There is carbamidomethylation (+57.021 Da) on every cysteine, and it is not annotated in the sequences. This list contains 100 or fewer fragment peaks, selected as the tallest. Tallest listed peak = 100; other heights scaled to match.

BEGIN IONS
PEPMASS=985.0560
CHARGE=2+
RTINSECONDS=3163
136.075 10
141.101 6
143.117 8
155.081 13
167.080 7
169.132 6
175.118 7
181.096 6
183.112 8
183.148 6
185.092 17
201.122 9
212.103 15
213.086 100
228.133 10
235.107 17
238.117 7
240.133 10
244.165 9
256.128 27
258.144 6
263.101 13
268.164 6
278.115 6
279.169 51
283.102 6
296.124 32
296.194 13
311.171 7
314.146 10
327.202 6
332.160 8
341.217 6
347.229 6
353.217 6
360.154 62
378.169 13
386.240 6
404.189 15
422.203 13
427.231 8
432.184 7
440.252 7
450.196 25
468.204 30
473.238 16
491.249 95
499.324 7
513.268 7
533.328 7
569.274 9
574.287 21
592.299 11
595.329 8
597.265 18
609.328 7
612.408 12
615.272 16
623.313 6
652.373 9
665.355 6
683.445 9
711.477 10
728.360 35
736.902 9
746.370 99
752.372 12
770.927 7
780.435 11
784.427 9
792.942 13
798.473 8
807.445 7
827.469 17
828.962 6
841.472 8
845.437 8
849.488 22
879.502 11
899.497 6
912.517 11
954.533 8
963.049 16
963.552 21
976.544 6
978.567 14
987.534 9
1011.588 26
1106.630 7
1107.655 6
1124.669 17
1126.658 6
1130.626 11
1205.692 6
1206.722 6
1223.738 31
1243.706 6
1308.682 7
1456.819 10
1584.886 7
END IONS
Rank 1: KGTVLLADNVIVPGTPDFL [0.99]
Modified residues: none
Monoisotopic mass: 1968.0932 Da
Intensity explained: 40%
Neutral mass: 1968.097 Da
Peptide ends: one end was not made by the enzyme
Order not shown by the fragments: K1-V4, P13-G14, P16-D17, F18-L19
Identified fragments: 238.117 (internal-PGT-H2O); 240.133 (internal-GTV-H2O); 256.128 (internal-PGT); 258.144 (internal-GTV); 279.169 (y2); 327.202 (internal-NVI); 360.154 (internal-PDF); 386.240 (b4); 473.238 (y4-H2O); 491.249 (y4); 499.324 (b5); 574.287 (y5-H2O); 592.299 (y5); 612.408 (b6); 683.445 (b7); 728.360 (y7-H2O); 746.370 (y7); 798.473 (b8); 845.437 (y8); 912.517 (b9); 976.544 (precursor-NH3++); 1011.588 (b10); 1124.669 (b11); 1223.738 (b12)

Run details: Conditions of this sample: genotype: wild type. Peptides were produced with trypsin as the protease. Fragmentation used: HCD.